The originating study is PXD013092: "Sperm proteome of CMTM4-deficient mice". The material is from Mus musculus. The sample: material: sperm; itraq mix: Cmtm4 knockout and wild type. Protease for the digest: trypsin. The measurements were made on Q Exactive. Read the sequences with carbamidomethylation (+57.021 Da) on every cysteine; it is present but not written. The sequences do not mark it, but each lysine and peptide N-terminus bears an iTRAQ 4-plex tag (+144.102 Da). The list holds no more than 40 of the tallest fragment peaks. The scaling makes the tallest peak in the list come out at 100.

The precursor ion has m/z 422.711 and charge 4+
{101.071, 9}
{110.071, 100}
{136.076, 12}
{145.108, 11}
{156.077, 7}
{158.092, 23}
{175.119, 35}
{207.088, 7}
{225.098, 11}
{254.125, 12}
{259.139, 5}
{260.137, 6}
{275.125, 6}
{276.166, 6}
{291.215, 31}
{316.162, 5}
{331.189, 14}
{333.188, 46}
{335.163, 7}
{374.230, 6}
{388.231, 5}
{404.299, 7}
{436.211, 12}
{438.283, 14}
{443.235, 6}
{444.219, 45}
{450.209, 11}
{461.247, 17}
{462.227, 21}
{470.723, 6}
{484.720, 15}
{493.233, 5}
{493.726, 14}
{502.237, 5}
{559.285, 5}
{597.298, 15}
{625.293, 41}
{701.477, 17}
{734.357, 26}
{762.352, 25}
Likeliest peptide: WMYHHSQLQGTR - confident
Calculated monoisotopic mass: 1686.8171 Da
Intensity explained: 78%
Backbone bonds with an ion: 10 of 11
Neutral mass: 1686.815 Da
Stretches of unproven order: Q7-L8
Ion assignments:
- 175.119: y1
- 276.166: y2
- 333.188: y3
- 461.247: y4
- 331.189: b1
- 462.227: b2
- 625.293: b3
- 762.352: b4
- 450.209: b5^2
- 493.726: b6^2
- 158.092: y1-NH3
- 259.139: y2-NH3
- 316.162: y3-NH3
- 443.235: y4-H2O
- 444.219: b2-H2O
- 484.720: b6-H2O^2
- 597.298: a3
- 734.357: a4
- 207.088: internal HS-H2O
- 225.098: internal HS
- 275.125: internal HH
- 101.071: Q immonium
- 110.071: H immonium
- 136.076: Y immonium
- 145.108: whole tag